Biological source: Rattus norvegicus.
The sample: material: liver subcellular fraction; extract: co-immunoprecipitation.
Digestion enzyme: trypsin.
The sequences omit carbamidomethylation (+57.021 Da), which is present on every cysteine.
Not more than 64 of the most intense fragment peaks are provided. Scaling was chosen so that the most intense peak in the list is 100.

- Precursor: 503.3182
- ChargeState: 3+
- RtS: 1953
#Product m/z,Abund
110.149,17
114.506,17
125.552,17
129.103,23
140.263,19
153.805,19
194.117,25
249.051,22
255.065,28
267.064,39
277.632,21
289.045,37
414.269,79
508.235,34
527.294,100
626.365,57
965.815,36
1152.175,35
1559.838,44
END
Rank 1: RQLEVILNKPGLK
Confidence: 90%
Molecular formula: C68H122N20O18; Precursor error: +5.4 ppm; Protein match: Aldo-keto reductase family 1 member D1 (Akr1d1, P31210); Position in protein: 173-185; Observed mass: 1506.933 Da; Residues whose order the peaks leave open: R1-E4, I6-K9, P10-K13
Fragment annotation: y4 (414.269); b4 (527.294); b5 (626.365); y1-H2O (129.103)